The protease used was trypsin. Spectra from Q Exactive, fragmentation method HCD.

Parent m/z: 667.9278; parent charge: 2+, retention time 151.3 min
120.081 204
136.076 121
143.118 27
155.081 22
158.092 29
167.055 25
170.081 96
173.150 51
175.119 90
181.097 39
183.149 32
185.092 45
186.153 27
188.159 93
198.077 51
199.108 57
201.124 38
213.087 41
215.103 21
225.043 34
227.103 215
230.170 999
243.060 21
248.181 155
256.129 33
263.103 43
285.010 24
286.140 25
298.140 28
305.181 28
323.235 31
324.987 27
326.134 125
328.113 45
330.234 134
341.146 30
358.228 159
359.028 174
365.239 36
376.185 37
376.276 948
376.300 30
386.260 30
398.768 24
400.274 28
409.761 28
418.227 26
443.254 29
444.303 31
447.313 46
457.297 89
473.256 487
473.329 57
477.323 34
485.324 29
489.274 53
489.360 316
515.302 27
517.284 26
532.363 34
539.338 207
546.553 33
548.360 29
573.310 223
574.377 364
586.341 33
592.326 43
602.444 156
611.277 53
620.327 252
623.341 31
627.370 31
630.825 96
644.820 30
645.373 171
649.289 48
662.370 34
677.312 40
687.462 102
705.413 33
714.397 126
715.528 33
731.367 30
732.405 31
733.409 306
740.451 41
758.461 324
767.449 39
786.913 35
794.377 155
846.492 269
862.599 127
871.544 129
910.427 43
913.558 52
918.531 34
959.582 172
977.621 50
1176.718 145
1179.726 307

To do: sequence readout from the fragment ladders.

The precursor sits at m/z 667.9278 with charge 2+, so the neutral mass is 1333.841 Da.

The y ions, taken from the C-terminus, build up from water plus a proton (19.018):
y1 376.276: +357.258 = K(+229.16)
y2 489.360: +113.084 = L/I
y3 602.444: +113.084 = L/I
y4 715.528: +113.084 = L/I
y5 862.599: +147.071 = F
y6 977.621: +115.022 = D
From the final y ion to the whole peptide (MH+): 357.23 = Q with the terminal +229.16

Beginning at a proton (1.007), read the b ions from the N-terminus:
b1 358.228: +357.221 = Q with the terminal +229.16
b2 473.256: +115.028 = D
b3 620.327: +147.071 = F
b4 733.409: +113.082 = L/I
b5 846.492: +113.083 = L/I
b6 959.582: +113.090 = L/I
Taking water and the last b ion from MH+ leaves 357.26 = K(+229.16)

The match is (tmt)-QDFLLLK(tmt) (calculated mass 1333.838 Da). The mass differences alone cannot distinguish L from I.

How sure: very strong, 99%
Peak annotations: 230.170 is cleaved tag | 376.276 is y1 | 473.256 is b2 | 489.360 is y2 | 733.409 is b4 | 846.492 is b5 | 620.327 is b3 | 120.081 is imm(F) | 959.582 is b6 | 358.228 is b1 | 602.444 is y3 | 330.234 is a1 | 862.599 is y5 | 489.274 is int DFLL | 977.621 is y6 | 592.326 is a3 | 376.185 is int DFL | 705.413 is a4 | 715.528 is y4